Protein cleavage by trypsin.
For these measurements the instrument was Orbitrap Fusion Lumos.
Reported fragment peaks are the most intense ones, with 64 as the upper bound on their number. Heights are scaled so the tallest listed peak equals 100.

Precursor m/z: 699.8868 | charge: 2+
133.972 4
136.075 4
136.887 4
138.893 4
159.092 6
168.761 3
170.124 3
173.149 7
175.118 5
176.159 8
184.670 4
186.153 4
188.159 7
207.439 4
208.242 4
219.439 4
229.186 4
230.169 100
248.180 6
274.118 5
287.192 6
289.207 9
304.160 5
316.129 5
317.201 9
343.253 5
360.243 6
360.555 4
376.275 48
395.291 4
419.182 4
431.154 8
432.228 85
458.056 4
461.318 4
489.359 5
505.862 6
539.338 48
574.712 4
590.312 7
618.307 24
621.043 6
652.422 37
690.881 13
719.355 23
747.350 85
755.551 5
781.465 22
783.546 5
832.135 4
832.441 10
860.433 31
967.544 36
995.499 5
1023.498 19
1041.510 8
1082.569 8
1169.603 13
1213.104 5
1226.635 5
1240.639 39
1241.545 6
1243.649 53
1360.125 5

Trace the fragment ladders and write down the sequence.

A neutral mass of 1397.759 Da follows from the precursor at m/z 699.8868 with charge 2+.

The y ladder begins at 19.018 (water plus a proton) and is read from the C-terminus:
y1 376.275: +357.257 = K(+229.16)
y2 539.338: +163.063 = Y
y3 652.422: +113.084 = L/I
y4 781.465: +129.043 = E
y5 967.544: +186.079 = W
y6 1082.569: +115.025 = D
Remaining mass between the last y ion and MH+: 316.20 = S with the terminal +229.16

Starting from a proton (1.007), the b series reads from the N-terminus:
b1 317.201: +316.194 = S with the terminal +229.16
b2 432.228: +115.027 = D
b3 618.307: +186.079 = W
b4 747.350: +129.043 = E
b5 860.433: +113.083 = L/I
b6 1023.498: +163.065 = Y
What is left from the last b ion to MH+ less water: 357.26 = K(+229.16)

The matched sequence, (+229.16)-SDWEIYK(+229.16), has a theoretical mass of 1397.760 Da. Caveat: nothing in these steps tells L from I.

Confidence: 0.99
Fragment matches: 376.28 y_1, 539.34 y_2, 652.42 y_3, 781.47 y_4, 967.54 y_5, 1082.57 y_6, 317.20 b_1, 432.23 b_2, 618.31 b_3, 747.35 b_4, 860.43 b_5, 1023.50 b_6, 289.21 a_1, 590.31 a_3, 719.36 a_4, 832.44 a_5, 995.50 a_6, 690.88 precursor-H2O^2, 316.13 int. WE, 431.15 int. DWE, 136.08 Imm-Y, 159.09 Imm-W, 230.17 whole tag